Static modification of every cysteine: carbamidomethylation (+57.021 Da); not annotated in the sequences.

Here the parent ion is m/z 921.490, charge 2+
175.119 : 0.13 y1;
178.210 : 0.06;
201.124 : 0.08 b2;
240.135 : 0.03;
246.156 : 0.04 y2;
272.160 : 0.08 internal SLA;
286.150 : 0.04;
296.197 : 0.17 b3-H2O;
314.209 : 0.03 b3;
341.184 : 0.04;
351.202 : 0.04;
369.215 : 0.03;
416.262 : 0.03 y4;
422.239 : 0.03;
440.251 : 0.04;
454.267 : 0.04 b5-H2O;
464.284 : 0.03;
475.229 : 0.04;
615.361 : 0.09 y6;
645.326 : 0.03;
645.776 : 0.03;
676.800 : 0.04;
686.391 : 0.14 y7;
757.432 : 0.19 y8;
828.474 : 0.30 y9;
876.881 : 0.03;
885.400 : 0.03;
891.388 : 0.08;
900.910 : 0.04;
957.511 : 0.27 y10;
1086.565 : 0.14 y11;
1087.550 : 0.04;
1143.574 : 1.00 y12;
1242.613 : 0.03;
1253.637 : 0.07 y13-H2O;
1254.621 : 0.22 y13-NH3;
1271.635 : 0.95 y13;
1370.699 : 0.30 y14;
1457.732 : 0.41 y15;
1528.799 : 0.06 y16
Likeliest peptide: LSLASVQGEEAAAAQAVAR (99%)
PTMs: none
Chemical formula: C77H132N24O28
Share of listed intensity explained: 87%
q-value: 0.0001
Precursor neutral mass: 1840.965 Da
Residues whose order the peaks leave open: L1-S2, A14-Q15, A16-V17

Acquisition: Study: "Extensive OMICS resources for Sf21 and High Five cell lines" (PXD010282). Organisms in this study: Spodoptera frugiperda and Trichoplusia ni. Sample conditions: strain: High Five; material: cells; extract: tryptic peptides, high pH reversed-phase prefractionated; method: MaxQuant Andromeda peak list, HCD FTMS. Proteins were proteolysed with trypsin. The peak lists were processed by MaxQuant, which moves fragments of known charge to their 1+ m/z.